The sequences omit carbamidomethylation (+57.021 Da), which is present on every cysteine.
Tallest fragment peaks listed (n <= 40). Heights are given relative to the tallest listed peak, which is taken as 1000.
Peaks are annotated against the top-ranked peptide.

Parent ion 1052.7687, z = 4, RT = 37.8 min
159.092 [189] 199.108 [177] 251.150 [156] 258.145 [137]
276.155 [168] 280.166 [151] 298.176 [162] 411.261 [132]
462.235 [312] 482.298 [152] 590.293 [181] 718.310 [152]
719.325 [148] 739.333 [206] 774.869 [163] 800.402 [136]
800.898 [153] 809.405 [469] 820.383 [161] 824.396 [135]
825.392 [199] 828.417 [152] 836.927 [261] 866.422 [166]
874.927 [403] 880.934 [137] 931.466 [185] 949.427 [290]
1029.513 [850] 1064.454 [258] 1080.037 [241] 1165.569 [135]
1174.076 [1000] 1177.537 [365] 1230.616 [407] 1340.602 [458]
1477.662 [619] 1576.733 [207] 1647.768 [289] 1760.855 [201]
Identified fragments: 276.16 -> y2, 462.24 -> y3, 590.29 -> y4, 820.38 -> y6, 949.43 -> y7, 1064.45 -> y8, 1177.54 -> y9, 1340.60 -> y10, 1477.66 -> y11, 739.33 -> y11^2, 1576.73 -> y12, 1647.77 -> y13, 1760.86 -> y14, 880.93 -> y14^2, 1029.51 -> y17^2, 1080.04 -> y18^2, 1174.08 -> y20^2, 1230.62 -> y21^2, 809.41 -> b15^2, 874.93 -> b16^2, 931.47 -> b17^2, 258.15 -> y2-H2O, 800.40 -> b15-H2O^2, 800.90 -> b15-NH3^2, 866.42 -> b16-NH3^2, 199.11 -> int(TP), 251.15 -> int(HL), 280.17 -> int(VTP-H2O), 298.18 -> int(VTP), 411.26 -> int(IVTP), 482.30 -> int(PTVIA), 159.09 -> W immonium
Plausible peptides: {"LKHLIVTPSGCGEQN[-17.0265]MIGMTPTVIAVHYLDETEQWEK": 0.50, "LKHLIVTPSGCGEQ[-17.0265]NMIGMTPTVIAVHYLDETEQWEK": 0.20}
These differ only in where the modification sits.
Neutral mass: 4207.046 Da

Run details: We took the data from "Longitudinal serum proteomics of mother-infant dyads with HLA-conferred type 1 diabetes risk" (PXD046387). The sample was prepared from Homo sapiens. Sample details: material: serum; clinical group: HLA-conferred type 1 diabetes risk; time: time of delivery. Digestion was done with trypsin. Fragmentation: HCD; instrument: Q Exactive HF.